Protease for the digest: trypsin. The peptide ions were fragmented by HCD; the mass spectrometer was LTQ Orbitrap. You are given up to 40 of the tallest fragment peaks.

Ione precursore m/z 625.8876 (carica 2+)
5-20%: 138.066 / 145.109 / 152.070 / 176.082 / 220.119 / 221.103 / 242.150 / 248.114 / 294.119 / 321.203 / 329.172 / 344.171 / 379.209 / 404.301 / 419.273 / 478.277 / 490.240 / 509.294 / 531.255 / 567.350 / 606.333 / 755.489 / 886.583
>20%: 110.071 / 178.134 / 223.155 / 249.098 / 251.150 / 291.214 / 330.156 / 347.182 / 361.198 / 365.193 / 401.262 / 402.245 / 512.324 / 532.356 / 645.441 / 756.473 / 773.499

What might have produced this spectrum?
1. VQHIQLLQK[iTRAQ4plex] [high]

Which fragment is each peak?
* 291.214 = y1
* 419.273 = y2
* 532.356 = y3
* 645.441 = y4
* 773.499 = y5
* 886.583 = y6
* 512.324 = y7++
* 365.193 = b3
* 478.277 = b4
* 606.333 = b5
* 401.262 = y2-H2O
* 402.245 = y2-NH3
* 756.473 = y5-NH3
* 347.182 = b3-H2O
* 223.155 = internal HI-CO
* 242.150 = internal IQ
* 251.150 = internal HI
* 379.209 = internal QHI
* 110.071 = imm. H
* 145.109 = tag ion

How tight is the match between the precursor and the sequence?
Error -1.8 ppm vs. calculated m/z 625.8887.

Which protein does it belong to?
Fibrinogen alpha chain (FGA, P02671), residues 149 to 157.

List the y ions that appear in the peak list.
y1, y2, y3, y4, y5, y6 and y7.

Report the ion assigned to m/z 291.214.
At m/z 291.214: y1, corresponding to the last residue (K), charge 1+.